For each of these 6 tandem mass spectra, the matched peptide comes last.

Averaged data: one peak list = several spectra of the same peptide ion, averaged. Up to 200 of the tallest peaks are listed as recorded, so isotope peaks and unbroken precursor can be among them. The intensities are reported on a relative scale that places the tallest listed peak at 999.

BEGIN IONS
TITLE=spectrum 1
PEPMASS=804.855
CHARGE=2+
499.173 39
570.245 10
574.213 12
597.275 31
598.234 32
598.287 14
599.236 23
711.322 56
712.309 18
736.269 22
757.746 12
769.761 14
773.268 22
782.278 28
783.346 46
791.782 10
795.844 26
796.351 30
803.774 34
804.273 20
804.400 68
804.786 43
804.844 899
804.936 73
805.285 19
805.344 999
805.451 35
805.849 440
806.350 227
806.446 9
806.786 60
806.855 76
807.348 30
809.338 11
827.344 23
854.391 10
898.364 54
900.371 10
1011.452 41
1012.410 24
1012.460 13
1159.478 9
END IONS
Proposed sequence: PGDGGDVIDADFTDSK
How sure: 0.90
PTMs: none | Share of listed intensity explained: 83% | Cleavages seen: 7 of 15
Assigned peaks: 805.34 is precursor++ isotope | 804.84 is precursor++ | 805.85 is precursor++ 2nd isotope | 806.35 is precursor++ 3rd isotope | 711.32 is b8 | 898.36 is y8 | 783.35 is y7 | 1011.45 is y9 | 499.17 is b6 | 598.23 is b7 | 597.28 is y5 | 796.35 is precursor-H2O++ isotope | 795.84 is precursor-H2O++ | 1012.41 is b11 | 599.24 is b7 isotope | 712.31 is y6 | 598.29 is y5 isotope | 1012.46 is y9 isotope | 570.25 is a7 | 1159.48 is b12

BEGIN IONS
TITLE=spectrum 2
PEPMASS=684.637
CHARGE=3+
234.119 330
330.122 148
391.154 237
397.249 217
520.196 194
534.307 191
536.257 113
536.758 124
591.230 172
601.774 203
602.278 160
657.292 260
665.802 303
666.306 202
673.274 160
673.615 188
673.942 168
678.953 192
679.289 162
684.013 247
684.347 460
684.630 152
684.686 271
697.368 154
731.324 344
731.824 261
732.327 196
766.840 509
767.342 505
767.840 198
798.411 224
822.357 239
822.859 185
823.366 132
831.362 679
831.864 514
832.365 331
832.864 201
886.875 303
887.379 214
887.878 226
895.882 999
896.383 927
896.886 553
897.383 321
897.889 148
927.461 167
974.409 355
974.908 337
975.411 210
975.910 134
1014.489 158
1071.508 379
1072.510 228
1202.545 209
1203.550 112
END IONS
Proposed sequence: NFEEAMQMGSETYHHLK
How sure: 0.99
PTMs: none | Share of listed intensity explained: 83% | Cleavages seen: 13 of 16
Assigned peaks: 895.88 is y15++ | 896.38 is y15++ isotope | 831.36 is y14++ | 896.89 is y15++ 2nd isotope | 831.86 is y14++ isotope | 766.84 is y13++ | 767.34 is y13++ isotope | 1071.51 is y9 | 731.32 is y12++ | 832.37 is y14++ 2nd isotope | 234.12 is a2 | 897.38 is y15++ 3rd isotope | 665.80 is y11++ | 886.88 is y15-H2O++ | 731.82 is y12++ isotope | 657.29 is y11-NH3++ | 822.36 is y14-H2O++ | 391.15 is b3 | 1072.51 is y9 isotope | 887.88 is y15-H2O++ 2nd isotope | 798.41 is y6 | 397.25 is y3 | 887.38 is y15-H2O++ isotope | 1202.55 is y10 | 601.77 is y10++ | 666.31 is y11++ isotope | 832.86 is y14++ 3rd isotope | 767.84 is y13++ 2nd isotope | 732.33 is y12++ 2nd isotope | 520.20 is b4 | 678.95 is precursor-NH3+++ | 534.31 is y4 | 822.86 is y14-H2O++ isotope | 591.23 is b5 | 927.46 is y7 | 679.29 is precursor-NH3+++ isotope | 602.28 is y10++ isotope | 1014.49 is y8 | 697.37 is y5 | 684.63 is precursor+++ | 330.12 is internal-EEA | 823.37 is y14-H2O++ 2nd isotope | 536.76 is y9++ isotope | 536.26 is y9++ | 1203.55 is y10 isotope

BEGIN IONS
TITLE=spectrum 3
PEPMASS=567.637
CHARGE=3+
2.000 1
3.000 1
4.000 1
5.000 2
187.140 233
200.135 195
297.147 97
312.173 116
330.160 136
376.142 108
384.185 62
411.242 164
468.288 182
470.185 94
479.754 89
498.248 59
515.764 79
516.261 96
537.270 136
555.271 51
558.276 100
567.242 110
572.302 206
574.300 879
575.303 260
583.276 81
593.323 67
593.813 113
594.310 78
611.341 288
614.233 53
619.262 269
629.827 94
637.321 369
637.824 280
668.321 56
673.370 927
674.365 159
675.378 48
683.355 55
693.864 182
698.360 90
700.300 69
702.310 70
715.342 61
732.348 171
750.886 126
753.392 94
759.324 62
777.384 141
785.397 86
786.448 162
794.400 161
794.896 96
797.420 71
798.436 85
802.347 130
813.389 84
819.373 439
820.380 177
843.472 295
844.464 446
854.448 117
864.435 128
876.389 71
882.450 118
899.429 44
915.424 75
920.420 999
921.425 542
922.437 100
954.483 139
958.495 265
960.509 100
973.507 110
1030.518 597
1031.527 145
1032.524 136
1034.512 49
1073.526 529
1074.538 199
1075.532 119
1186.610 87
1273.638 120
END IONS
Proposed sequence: LSNISLDDGLVYVHR
How sure: 0.99
PTMs: none | Share of listed intensity explained: 45% | Cleavages seen: 13 of 14
Assigned peaks: 673.37 is y5 | 574.30 is y4 | 1073.53 is y9 | 637.32 is y11++ | 843.47 is y7 | 611.34 is b6-NH3 | 637.82 is y11++ isotope | 958.50 is y8 | 575.30 is y4 isotope | 1074.54 is y9 isotope | 693.86 is y12++ | 411.24 is y3 | 786.45 is y6 | 794.40 is y14++ | 674.37 is y5 isotope | 537.27 is y9++ | 750.89 is y13++ | 1273.64 is y11 | 1075.53 is y9 2nd isotope | 312.17 is y2 | 593.81 is y10++ | 297.15 is b3-H2O | 794.90 is y14++ isotope | 479.75 is y8++ | 1186.61 is y10 | 785.40 is y14-H2O++ | 594.31 is y10++ isotope | 915.42 is b9 | 498.25 is b5-NH3 | 675.38 is y5 2nd isotope

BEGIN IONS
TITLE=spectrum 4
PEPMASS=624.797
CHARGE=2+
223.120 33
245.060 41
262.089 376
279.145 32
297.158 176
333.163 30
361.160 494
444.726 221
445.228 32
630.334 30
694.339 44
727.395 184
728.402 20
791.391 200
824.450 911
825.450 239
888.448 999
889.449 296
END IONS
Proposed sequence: M[Oxidation]NVPPGPFM[Oxidation]AR
How sure: 0.90
PTMs: oxidation on M1 and oxidation on M9 | Share of listed intensity explained: 99% | Cleavages seen: 4 of 10
Assigned peaks: 888.45 is y8 | 824.45 is y8-CH4SO | 361.16 is b3 | 262.09 is b2 | 889.45 is y8 isotope | 825.45 is y8-CH4SO isotope | 444.73 is y8++ | 791.39 is y7 | 727.40 is y7-CH4SO | 297.16 is b3-CH4SO | 694.34 is y6 | 245.06 is b2-NH3 | 445.23 is y8++ isotope | 333.16 is a3 | 630.33 is y6-CH4SO | 728.40 is y7-CH4SO isotope

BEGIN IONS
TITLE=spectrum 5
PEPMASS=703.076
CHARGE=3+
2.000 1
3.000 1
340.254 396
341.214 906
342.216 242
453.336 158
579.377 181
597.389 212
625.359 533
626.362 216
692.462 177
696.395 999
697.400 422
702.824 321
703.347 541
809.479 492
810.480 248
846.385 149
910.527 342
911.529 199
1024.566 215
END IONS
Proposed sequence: LIILGSITGNTNTLAGNIPPK
How sure: 0.90
PTMs: none | Share of listed intensity explained: 85% | Cleavages seen: 9 of 20
Assigned peaks: 696.40 is y7 | 341.21 is y3 | 625.36 is y6 | 809.48 is y8 | 697.40 is y7 isotope | 340.25 is b3 | 910.53 is y9 | 810.48 is y8 isotope | 342.22 is y3 isotope | 626.36 is y6 isotope | 1024.57 is y10 | 597.39 is b6 | 911.53 is y9 isotope | 579.38 is b6-H2O | 692.46 is b7-H2O | 453.34 is b4

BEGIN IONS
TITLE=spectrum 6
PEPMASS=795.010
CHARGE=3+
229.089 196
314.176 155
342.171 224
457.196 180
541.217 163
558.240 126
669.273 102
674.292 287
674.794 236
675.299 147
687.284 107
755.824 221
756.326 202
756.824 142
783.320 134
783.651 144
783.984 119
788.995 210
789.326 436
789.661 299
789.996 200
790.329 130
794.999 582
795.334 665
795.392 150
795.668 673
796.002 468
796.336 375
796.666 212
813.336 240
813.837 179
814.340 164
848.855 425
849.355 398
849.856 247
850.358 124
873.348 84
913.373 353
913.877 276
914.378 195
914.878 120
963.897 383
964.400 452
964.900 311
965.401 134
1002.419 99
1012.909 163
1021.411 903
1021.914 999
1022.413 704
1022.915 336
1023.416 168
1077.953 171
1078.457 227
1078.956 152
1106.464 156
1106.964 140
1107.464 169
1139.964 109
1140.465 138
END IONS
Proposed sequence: NGGIDTEADYPFTGHDGTC[Carbamidomethyl]DLK
How sure: 0.90
PTMs: carbamidomethylation on C19 | Share of listed intensity explained: 89% | Cleavages seen: 10 of 21
Assigned peaks: 1021.91 is y18++ isotope | 1021.41 is y18++ | 1022.41 is y18++ 2nd isotope | 795.67 is precursor+++ 2nd isotope | 795.33 is precursor+++ isotope | 795.00 is precursor+++ | 796.00 is precursor+++ 3rd isotope | 964.40 is y17++ isotope | 789.33 is precursor-NH3+++ | 848.86 is y15++ | 849.36 is y15++ isotope | 963.90 is y17++ | 913.37 is y16++ | 1022.92 is y18++ 3rd isotope | 964.90 is y17++ 2nd isotope | 789.66 is precursor-NH3+++ isotope | 674.29 is y12++ | 913.88 is y16++ isotope | 849.86 is y15++ 2nd isotope | 813.34 is y14++ | 674.79 is y12++ isotope | 1078.46 is y19++ isotope | 342.17 is b4 | 755.82 is y13++ | 789.00 is precursor-H2O+++ | 756.33 is y13++ isotope | 790.00 is precursor-NH3+++ 2nd isotope | 229.09 is b3 | 914.38 is y16++ 2nd isotope | 457.20 is b5 | 813.84 is y14++ isotope | 1077.95 is y19++ | 1107.46 is y20++ 2nd isotope | 814.34 is y14++ 2nd isotope | 541.22 is b6-NH3 | 1106.46 is y20++ | 314.18 is a4 | 1078.96 is y19++ 2nd isotope | 675.30 is y12++ 2nd isotope | 756.82 is y13++ 2nd isotope | 1106.96 is y20++ isotope | 965.40 is y17++ 3rd isotope | 790.33 is precursor-NH3+++ 3rd isotope | 558.24 is b6 | 850.36 is y15++ 3rd isotope | 914.88 is y16++ 3rd isotope | 687.28 is b7 | 669.27 is b7-H2O | 1002.42 is y9 | 873.35 is b9

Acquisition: The sample was sourced from Zea mays. Fragmentation used: CID.